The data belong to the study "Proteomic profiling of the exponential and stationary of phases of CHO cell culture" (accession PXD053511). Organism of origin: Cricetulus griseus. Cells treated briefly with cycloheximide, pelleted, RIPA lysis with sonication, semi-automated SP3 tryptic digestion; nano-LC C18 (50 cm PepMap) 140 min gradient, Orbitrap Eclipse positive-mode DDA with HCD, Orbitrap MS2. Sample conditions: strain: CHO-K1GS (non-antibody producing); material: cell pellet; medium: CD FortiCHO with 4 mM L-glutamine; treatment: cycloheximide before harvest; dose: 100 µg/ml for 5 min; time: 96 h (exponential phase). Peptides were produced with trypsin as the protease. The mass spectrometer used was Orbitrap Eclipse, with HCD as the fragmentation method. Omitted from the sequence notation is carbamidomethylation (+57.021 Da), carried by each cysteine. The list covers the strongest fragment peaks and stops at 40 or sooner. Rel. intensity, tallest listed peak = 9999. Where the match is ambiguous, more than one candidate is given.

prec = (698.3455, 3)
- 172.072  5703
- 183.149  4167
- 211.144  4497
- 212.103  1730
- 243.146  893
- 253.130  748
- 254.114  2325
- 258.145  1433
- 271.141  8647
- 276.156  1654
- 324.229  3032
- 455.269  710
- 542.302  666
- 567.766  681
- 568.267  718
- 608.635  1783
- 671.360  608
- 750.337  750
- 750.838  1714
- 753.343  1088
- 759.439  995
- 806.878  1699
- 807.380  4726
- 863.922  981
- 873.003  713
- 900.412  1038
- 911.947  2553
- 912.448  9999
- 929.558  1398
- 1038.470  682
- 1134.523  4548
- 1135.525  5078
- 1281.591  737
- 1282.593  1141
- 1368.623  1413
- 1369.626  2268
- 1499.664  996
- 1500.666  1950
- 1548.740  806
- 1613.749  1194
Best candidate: NGVPIIMSFPHFYQADEK (prob. 99%)
Modifications: none
Formula: C97H141N23O27S
Matched intensity: 67%
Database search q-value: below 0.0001
Observed mass: 2092.015 Da
Order taken from the database: N1-G2, P4-I5, P10-H11, Y13-D16, E17-K18
Explained peaks: 172.07 -> b(2), 183.15 -> int(PI-CO), 211.14 -> int(PI), 243.15 -> a(3), 253.13 -> b(3)-H2O, 254.11 -> b(3)-NH3, 258.15 -> y(2)-H2O, 271.14 -> b(3), 276.16 -> y(2), 324.23 -> int(PII), 455.27 -> int(PIIM), 542.30 -> int(PIIMS), 567.77 -> y(9)++, 568.27 -> y(9)++ isotope, 750.34 -> y(12)++, 753.34 -> y(6), 806.88 -> y(13)++, 900.41 -> y(7), 911.95 -> y(15)++, 1134.52 -> y(9), 1135.53 -> y(9) isotope, 1281.59 -> y(10), 1282.59 -> y(10) isotope, 1368.62 -> y(11), 1369.63 -> y(11) isotope, 1499.66 -> y(12)